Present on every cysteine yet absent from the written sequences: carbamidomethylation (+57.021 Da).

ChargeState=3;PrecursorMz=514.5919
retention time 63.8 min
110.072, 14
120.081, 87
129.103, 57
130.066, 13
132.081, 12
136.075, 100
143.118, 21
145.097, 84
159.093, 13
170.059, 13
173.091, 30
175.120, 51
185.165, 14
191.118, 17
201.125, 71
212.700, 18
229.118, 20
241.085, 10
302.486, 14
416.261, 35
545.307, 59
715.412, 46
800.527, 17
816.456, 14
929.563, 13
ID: TAFAGDYTGLEIQR
How sure: 90%
Molecular formula: C68H104N18O23 | Theoretical neutral mass: 1540.7522 Da | Precursor error: +1.1 ppm | Bond coverage: 6 of 13 | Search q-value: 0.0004 | Precursor neutral mass: 1540.754 Da | Order taken from the database: T1-A2, F3-Y7, G9-L10, I12-Q13
Assignments: 120.081: imm(F), 136.075: imm(Y), 145.097: a2+, 173.091: b2+, 175.120: y1+, 416.261: y3+, 545.307: y4+, 715.412: y6+, 816.456: y7+

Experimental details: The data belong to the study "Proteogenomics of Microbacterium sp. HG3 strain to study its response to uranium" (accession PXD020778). The sample originates from Microbacterium sp. Sample conditions: strain: HG3. The digesting enzyme was trypsin. Data were collected on Q Exactive HF.